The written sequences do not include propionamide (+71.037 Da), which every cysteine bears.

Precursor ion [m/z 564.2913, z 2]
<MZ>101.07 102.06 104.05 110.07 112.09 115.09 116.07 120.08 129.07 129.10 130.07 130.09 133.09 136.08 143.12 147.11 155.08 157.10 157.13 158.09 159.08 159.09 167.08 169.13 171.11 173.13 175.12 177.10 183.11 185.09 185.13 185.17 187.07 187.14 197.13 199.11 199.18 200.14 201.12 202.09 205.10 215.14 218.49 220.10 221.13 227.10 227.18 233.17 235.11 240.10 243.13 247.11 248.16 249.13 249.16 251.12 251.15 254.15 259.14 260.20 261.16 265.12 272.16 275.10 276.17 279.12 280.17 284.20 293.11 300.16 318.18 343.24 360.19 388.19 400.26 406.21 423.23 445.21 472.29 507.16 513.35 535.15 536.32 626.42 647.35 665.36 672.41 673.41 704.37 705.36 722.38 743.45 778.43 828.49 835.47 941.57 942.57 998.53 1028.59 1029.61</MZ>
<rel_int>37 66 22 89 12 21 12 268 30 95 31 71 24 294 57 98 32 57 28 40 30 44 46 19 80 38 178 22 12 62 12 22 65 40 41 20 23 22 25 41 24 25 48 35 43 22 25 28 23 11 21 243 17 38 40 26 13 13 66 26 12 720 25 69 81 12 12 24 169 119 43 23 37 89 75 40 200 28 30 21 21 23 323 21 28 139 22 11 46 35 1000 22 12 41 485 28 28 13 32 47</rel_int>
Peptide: EYLGELFTR
Conf.: very high
Formula: C52H78N12O16
Precursor error: +1.9 ppm
Intensity explained: 67%
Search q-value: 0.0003
Stretches of unproven order: none
Peak identities:
102.06: a1
112.09: imm. R-NH3
120.08: imm. F
136.08: imm. Y
143.12: internal LG-CO
158.09: y1-NH3
159.08: internal GE-CO
171.11: internal LG
175.12: y1
187.07: internal GE
215.14: internal EL-CO
233.17: internal LF-CO
243.13: internal EL
259.14: y2-NH3
261.16: internal LF
265.12: a2
275.10: b2-H2O
276.17: y2
293.11: b2
300.16: internal LGE
388.19: b3-H2O
406.21: y3-NH3
423.23: y3
445.21: b4-H2O
536.32: y4
647.35: y5-H2O
665.36: y5
704.37: y6-H2O
705.36: y6-NH3
722.38: y6
835.47: y7
998.53: y8

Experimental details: The proteins underwent trypsin digestion. The measurements were made on Q Exactive.